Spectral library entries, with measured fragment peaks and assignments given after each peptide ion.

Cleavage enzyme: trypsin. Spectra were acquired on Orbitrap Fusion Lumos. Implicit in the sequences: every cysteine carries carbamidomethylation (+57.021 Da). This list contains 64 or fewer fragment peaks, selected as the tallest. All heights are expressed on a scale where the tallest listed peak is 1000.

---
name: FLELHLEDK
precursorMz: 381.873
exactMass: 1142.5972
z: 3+
ions:
  102.055: 23  # imm(E)
  103.054: 28
  110.071: 181  # imm(H)
  120.081: 1000  # imm(F)
  129.102: 84  # y1-H2O
  130.086: 76  # y1-NH3
  147.113: 80  # y1
  166.061: 13
  178.133: 11
  197.128: 25
  215.139: 173  # int. LE-CO
  223.155: 67  # int. LH-CO
  225.100: 15
  226.119: 23
  233.164: 100  # a2
  234.124: 23
  242.125: 16
  243.133: 91  # int. LE
  244.131: 18  # y2-H2O
  245.112: 16  # y2-NH3
  251.150: 167  # int. LH
  261.162: 21  # b2
  262.139: 146  # y2
  334.185: 21
  358.161: 11  # int. LED
  362.180: 189  # int. ELH-H2O
  364.234: 45  # int. LHL
  373.170: 73  # y3-H2O
  380.192: 124  # int. ELH
  391.181: 51  # y3
  408.188: 11
  447.269: 13
  465.282: 31
  475.266: 28
  493.276: 65  # int. LELH
  495.219: 62  # int. HLED
  504.266: 133  # y4
  513.234: 19
  604.309: 23
  608.301: 22
  622.321: 12
  623.314: 28  # y5-H2O
  641.324: 234  # y5
  719.339: 21
  737.338: 19
  754.409: 97  # y6
  865.437: 72  # y7-H2O
  883.448: 36  # y7
  996.544: 11
Assignment confidence: 0.99

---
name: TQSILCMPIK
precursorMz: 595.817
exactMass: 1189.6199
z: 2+
ions:
  101.070: 20  # imm(Q)
  102.055: 20
  110.071: 26
  119.081: 362
  120.080: 50
  129.065: 21
  129.102: 74  # y1-H2O
  130.086: 39  # y1-NH3
  147.113: 133  # y1
  169.133: 24
  173.127: 30  # int. SI-CO
  178.049: 24
  183.149: 270  # int. PI-CO
  195.076: 178
  201.122: 35  # int. SI
  204.133: 23
  211.144: 271  # int. PI
  212.103: 32  # b2-H2O
  213.087: 40  # b2-NH3
  221.128: 25
  228.135: 31
  230.113: 417  # b2
  239.174: 21
  245.078: 20
  249.123: 36
  260.197: 27  # y2
  261.155: 51
  274.121: 40  # int. LC
  282.108: 44
  299.134: 128  # b3-H2O
  300.118: 22  # b3-NH3
  310.212: 54
  314.207: 38  # int. SIL
  317.145: 91  # b3
  339.239: 36  # y3-H2O
  357.249: 665  # y3
  383.269: 93
  384.205: 21
  387.206: 26  # int. ILC
  390.198: 21
  391.199: 22
  412.219: 31  # b4-H2O
  439.273: 25
  474.238: 74  # int. SILC
  488.289: 135  # y4
  514.268: 22
  537.265: 90
  648.318: 259  # y5
  751.399: 31
  752.398: 92
  761.402: 410  # y6
  816.364: 21
  862.443: 36
  863.438: 70
  874.488: 202  # y7
  879.456: 24
  880.453: 89
  944.503: 31
  961.518: 1000  # y8
  978.530: 33
  979.523: 195
  1071.563: 106  # y9-H2O
  1072.549: 66  # y9-NH3
  1092.609: 76
Assignment confidence: 0.99

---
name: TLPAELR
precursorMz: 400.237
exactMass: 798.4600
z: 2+
ions:
  101.071: 68
  116.070: 10
  120.081: 15
  129.102: 11
  130.050: 24
  136.039: 12
  141.102: 73  # int. PA-CO
  142.123: 23
  143.117: 35
  147.076: 15
  157.061: 35
  158.092: 34  # y1-NH3
  169.097: 64  # int. PA
  175.119: 149  # y1
  181.060: 12
  187.144: 697  # a2
  201.086: 11  # int. AE
  208.072: 11
  209.055: 30
  215.139: 53  # b2
  226.083: 24
  227.065: 17
  234.123: 12
  236.066: 12
  241.155: 20
  254.078: 36
  263.100: 21
  271.102: 27
  271.175: 38  # y2-NH3
  279.145: 57
  288.203: 219  # y2
  291.097: 13
  292.096: 19
  298.139: 83  # int. PAE
  308.123: 24
  320.086: 22
  377.194: 18
  378.196: 40
  382.208: 17
  411.224: 25  # int. LPAE
  417.245: 111  # y3
  471.255: 12  # y4-NH3
  488.281: 388  # y4
  491.278: 82
  567.325: 12  # y5-H2O
  568.309: 59  # y5-NH3
  585.335: 1000  # y5
Assignment confidence: 0.99

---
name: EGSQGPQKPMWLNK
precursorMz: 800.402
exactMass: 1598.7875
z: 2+
ions:
  101.070: 88  # imm(Q)
  129.102: 352  # y1-H2O
  130.065: 61
  130.086: 87  # y1-NH3
  147.113: 176  # y1
  159.077: 58  # a2
  159.091: 190  # imm(W)
  169.061: 63  # b2-H2O
  187.071: 56  # b2
  209.092: 49
  216.097: 95  # int. SQ
  226.118: 254  # int. PQ
  238.079: 46
  240.133: 51
  243.146: 53  # y2-H2O
  244.128: 151  # y2-NH3
  255.108: 93  # int. GSQ-H2O
  256.091: 77  # b3-H2O
  261.155: 541  # y2
  273.119: 131  # int. GSQ
  274.103: 51  # b3
  283.140: 110  # int. QGP
  291.129: 60
  300.169: 42  # int. WL
  337.186: 47
  354.213: 141  # int. PQK
  374.240: 180  # y3
  384.151: 78  # b4-H2O
  412.182: 125
  415.179: 121  # int. PMW
  424.146: 65
  441.172: 138  # b5-H2O
  500.273: 45
  520.219: 42
  528.263: 100  # int. PMWL
  538.223: 45  # b6-H2O
  543.281: 43
  555.254: 57
  560.318: 107  # y4
  599.810: 47
  600.322: 52
  615.335: 48
  643.291: 49
  655.349: 129
  707.877: 51
  735.884: 53  # y13^2
  768.386: 113  # int. PQKPMW
  771.390: 94  # y6-NH3
  788.413: 586  # y6
  791.399: 52  # prec-H2O^2
  791.892: 81  # prec-NH3^2
  812.394: 63  # b8
  825.410: 101
  881.462: 112
  916.508: 98  # y7
  938.492: 68
  939.510: 45
  1022.482: 78  # b10-H2O
  1040.484: 120  # b10
  1141.619: 98  # y9
  1142.607: 63
  1198.636: 252  # y10
  1339.654: 50  # b12
  1599.789: 1000  # prec
Assignment confidence: 0.99